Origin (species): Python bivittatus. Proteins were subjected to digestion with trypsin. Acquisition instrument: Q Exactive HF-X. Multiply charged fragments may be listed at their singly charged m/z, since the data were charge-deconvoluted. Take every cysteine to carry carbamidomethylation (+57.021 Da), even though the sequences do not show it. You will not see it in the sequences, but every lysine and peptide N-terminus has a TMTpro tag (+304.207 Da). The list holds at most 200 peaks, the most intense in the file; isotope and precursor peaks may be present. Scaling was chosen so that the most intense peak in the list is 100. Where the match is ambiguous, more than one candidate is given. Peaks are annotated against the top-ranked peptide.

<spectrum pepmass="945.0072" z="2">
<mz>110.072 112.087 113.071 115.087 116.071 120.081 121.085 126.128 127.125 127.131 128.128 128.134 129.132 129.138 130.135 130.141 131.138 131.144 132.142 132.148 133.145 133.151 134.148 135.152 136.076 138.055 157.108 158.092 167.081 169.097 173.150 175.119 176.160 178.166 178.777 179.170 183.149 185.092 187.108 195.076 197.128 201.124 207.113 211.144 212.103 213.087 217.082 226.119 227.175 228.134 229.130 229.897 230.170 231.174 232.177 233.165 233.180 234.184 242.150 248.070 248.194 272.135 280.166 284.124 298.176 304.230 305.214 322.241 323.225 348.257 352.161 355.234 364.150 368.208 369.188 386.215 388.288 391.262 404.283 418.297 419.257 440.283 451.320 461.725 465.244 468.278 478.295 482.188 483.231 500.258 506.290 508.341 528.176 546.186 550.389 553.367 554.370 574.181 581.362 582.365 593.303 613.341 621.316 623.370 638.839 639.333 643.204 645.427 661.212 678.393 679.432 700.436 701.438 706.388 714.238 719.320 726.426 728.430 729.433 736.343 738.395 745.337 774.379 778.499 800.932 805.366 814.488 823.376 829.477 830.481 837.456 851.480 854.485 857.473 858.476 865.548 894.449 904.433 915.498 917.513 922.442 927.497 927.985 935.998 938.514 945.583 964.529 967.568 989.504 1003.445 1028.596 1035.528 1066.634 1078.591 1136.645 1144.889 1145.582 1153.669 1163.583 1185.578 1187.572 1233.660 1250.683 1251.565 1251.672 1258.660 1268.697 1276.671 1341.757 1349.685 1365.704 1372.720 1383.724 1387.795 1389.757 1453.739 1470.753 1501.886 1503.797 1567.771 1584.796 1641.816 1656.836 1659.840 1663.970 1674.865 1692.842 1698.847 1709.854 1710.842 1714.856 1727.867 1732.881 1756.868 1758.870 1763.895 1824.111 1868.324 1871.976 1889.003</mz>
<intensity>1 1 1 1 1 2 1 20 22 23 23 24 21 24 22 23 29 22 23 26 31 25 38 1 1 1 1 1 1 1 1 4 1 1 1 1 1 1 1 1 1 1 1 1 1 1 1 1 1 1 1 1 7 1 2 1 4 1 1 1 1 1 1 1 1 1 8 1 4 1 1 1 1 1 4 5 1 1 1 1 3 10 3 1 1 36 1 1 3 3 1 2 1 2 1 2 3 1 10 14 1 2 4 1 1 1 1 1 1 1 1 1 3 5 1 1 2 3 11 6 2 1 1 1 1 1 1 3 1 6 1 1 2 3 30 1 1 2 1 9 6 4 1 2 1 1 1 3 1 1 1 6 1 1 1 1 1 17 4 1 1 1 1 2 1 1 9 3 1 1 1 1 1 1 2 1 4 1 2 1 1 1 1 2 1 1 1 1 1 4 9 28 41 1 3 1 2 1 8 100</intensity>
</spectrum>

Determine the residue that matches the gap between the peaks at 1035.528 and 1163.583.
The gap is 128.055, which matches glutamine (Q), residue mass 128.059.

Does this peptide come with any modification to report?
No modification to report.

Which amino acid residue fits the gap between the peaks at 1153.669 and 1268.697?
Taking the difference yields 115.028, in agreement with aspartate (D), residue mass 115.027.

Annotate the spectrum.
175.119: y1, 386.215: y3, 500.258: y4, 613.341: y5, 726.426: y6, 854.485: y7, 967.568: y8, 1066.634: y9, 1153.669: y10, 1268.697: y11, 1383.724: y12, 1470.753: y13, 419.257: b1, 506.290: b2, 621.316: b3, 736.343: b4, 823.376: b5, 922.442: b6, 1035.528: b7, 1163.583: b8, 1276.671: b9, 1389.757: b10, 1503.797: b11, 157.108: y1-H2O, 158.092: y1-NH3, 272.135: y2-NH3, 369.188: y3-NH3, 483.231: y4-NH3, 837.456: y7-NH3, 1136.645: y10-NH3, 1250.683: y11-H2O, 1251.672: y11-NH3, 1365.704: y12-H2O, 1453.739: y13-NH3, 719.320: b4-NH3, 805.366: b5-H2O, 904.433: b6-H2O, 1145.582: b8-H2O, 1258.660: b9-H2O, 1372.720: b10-NH3, 391.262: a1, 478.295: a2, 894.449: a6, 935.998: precursor-H2O^2, 1889.003: precursor, 355.234: int IQL, 112.087: imm. R-NH3, 305.214: tag ion, 126.128: reporter, 127.125: reporter, 127.131: reporter, 128.128: reporter, 128.134: reporter, 129.132: reporter, 129.138: reporter, 130.135: reporter, 130.141: reporter, 131.138: reporter, 131.144: reporter, 132.142: reporter, 132.148: reporter, 133.145: reporter, 133.151: reporter, 134.148: reporter, 135.152: reporter

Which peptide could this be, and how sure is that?
NSDDSVIQLLNPNR (confidence 0.99)

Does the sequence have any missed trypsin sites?
It has none.

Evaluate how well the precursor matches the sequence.
Error in ppm: +1.2 (calculated m/z 945.0060).